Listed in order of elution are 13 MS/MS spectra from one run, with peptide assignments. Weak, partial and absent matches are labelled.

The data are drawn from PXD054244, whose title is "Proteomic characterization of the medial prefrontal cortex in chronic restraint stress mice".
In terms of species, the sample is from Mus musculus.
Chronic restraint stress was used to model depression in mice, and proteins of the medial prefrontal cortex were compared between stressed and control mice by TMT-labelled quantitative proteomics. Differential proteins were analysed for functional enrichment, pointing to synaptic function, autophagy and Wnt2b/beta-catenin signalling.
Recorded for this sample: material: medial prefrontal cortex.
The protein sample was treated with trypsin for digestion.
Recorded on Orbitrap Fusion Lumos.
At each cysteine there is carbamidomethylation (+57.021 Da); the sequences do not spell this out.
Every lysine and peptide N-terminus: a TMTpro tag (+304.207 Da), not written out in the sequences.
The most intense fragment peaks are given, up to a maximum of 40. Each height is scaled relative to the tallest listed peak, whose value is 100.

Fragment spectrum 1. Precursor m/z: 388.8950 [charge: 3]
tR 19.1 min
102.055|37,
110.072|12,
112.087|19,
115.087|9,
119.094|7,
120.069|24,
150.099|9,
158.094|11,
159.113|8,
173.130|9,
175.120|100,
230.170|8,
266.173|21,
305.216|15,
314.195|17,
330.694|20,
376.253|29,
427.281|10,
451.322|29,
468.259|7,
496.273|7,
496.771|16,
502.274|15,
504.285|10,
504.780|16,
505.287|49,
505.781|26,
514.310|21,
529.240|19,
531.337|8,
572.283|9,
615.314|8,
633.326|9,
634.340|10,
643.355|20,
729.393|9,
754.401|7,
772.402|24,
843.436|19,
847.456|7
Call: AEESIRR
Confidence: 0.80
Alternative assignments: n/a
Fragment matches:
102.055	immonium E
112.087	immonium R-NH3
158.094	y1-NH3
175.120	y1
266.173	y4++
305.216	intact tag
314.195	y2-NH3
330.694	y5++
376.253	b1
427.281	y3-NH3
514.310	y4-NH3
531.337	y4
634.340	b3
643.355	y5-NH3
772.402	y6-NH3

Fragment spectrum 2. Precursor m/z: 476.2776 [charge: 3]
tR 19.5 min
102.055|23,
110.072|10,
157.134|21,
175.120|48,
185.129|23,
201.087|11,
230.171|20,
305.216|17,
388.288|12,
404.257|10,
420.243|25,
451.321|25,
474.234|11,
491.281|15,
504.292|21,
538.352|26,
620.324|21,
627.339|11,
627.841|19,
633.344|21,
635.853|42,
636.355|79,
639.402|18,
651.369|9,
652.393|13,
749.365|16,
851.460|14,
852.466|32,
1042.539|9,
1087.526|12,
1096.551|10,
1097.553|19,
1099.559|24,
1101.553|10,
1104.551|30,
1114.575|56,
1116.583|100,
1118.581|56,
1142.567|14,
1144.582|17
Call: DAEEAKR
Confidence: 0.70
Alternative assignments: n/a
Fragment matches:
102.055	immonium E
175.120	y1
305.216	intact tag
404.257	y4++
420.243	b1
491.281	b2
504.292	y6++
620.324	b3
749.365	b4

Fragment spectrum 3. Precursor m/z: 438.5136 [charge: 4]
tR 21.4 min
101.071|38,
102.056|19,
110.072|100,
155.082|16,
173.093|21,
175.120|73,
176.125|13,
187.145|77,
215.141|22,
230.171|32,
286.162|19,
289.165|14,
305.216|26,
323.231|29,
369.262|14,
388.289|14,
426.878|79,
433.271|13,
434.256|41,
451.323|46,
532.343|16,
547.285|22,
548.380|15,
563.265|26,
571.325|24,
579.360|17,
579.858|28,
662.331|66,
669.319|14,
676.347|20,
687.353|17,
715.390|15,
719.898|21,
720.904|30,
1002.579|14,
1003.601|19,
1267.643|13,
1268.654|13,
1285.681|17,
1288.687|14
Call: no confident match

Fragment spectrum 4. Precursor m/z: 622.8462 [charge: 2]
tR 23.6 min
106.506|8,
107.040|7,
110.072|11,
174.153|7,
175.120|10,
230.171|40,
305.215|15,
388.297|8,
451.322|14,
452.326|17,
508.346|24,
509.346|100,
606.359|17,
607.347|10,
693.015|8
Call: unassigned

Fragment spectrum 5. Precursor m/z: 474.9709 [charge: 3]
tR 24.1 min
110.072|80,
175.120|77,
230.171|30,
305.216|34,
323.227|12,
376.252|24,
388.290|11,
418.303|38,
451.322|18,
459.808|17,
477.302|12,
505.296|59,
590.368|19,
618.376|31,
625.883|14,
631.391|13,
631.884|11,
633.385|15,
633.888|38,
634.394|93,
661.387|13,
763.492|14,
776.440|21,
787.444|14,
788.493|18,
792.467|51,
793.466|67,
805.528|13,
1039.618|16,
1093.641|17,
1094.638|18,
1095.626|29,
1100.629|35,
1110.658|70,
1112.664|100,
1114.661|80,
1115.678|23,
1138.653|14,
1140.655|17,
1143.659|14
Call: AELPTKR
Confidence: 0.60
Alternative assignments: n/a
Fragment matches:
175.120	y1
305.216	intact tag
376.252	b1
459.808	y5++
477.302	a2
505.296	b2
618.376	b3
788.493	y4-NH3
805.528	y4

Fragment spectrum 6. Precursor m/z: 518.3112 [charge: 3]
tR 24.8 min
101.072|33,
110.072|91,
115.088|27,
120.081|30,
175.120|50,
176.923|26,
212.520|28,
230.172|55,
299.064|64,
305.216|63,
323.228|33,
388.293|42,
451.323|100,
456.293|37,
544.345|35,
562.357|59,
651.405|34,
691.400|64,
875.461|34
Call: no reliable match

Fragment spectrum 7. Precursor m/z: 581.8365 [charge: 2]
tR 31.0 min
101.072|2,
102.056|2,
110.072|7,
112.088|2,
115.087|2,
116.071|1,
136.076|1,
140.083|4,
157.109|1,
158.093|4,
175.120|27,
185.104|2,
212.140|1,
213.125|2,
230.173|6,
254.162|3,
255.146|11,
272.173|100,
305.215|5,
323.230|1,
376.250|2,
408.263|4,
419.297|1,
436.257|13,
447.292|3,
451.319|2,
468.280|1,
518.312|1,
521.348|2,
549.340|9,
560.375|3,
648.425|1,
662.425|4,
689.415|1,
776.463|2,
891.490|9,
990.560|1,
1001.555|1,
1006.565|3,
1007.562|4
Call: MIINDPR
Confidence: 0.90
Alternative assignments: n/a
Monoisotopic mass: 1161.6501 Da
Share of listed intensity explained: 78%
Backbone bonds with an ion: 6 of 6
Taxon: Mus musculus
Fragment matches:
112.088	immonium R-NH3
157.109	y1-H2O
158.093	y1-NH3
175.120	y1
254.162	y2-H2O
255.146	y2-NH3
272.173	y2
305.215	intact tag
408.263	a1
436.257	b1
521.348	a2
549.340	b2
662.425	b3
776.463	b4
891.490	b5

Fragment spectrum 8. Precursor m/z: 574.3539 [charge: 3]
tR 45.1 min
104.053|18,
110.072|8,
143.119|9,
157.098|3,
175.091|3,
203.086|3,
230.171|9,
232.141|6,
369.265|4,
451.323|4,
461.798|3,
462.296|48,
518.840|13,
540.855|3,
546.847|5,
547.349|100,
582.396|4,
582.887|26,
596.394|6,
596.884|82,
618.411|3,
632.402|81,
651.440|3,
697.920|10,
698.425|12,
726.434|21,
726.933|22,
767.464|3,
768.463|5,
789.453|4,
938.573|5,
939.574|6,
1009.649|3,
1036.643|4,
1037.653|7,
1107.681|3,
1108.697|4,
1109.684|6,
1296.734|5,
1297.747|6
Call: none found

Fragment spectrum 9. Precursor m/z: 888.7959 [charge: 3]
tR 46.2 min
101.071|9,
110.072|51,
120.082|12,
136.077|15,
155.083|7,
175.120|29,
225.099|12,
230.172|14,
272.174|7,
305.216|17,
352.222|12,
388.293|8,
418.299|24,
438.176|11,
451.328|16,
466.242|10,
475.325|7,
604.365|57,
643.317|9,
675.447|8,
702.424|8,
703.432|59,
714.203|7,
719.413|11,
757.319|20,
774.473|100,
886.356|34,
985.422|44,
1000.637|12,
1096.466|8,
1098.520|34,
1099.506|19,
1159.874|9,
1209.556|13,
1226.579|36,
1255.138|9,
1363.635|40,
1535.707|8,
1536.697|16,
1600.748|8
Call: no confident match

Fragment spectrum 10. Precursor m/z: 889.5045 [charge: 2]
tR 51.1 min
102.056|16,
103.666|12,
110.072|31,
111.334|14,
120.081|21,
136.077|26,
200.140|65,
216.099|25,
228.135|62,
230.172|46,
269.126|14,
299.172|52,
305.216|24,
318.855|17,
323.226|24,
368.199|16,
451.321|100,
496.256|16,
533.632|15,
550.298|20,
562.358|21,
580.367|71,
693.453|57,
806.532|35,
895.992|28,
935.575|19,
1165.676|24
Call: none found

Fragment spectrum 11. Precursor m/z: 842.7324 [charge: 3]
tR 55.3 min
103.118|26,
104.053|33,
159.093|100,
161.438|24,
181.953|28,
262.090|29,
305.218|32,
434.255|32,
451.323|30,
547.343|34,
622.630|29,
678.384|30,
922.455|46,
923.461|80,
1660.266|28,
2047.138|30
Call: no confident match

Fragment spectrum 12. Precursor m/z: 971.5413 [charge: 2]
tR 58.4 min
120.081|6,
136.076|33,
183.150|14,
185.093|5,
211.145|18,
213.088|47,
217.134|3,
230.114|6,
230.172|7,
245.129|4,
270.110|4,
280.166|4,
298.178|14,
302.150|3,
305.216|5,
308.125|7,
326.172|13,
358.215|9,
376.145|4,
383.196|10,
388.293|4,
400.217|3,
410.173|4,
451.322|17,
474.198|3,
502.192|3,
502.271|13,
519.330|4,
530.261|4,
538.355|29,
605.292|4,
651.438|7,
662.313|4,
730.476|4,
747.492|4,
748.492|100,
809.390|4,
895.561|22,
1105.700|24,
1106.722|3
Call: not identified

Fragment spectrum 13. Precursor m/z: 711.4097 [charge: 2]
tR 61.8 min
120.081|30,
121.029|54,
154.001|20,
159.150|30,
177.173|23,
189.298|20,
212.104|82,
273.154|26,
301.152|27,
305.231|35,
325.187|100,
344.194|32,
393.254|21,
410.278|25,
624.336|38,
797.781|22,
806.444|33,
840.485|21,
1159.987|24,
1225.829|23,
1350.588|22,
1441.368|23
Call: no confident match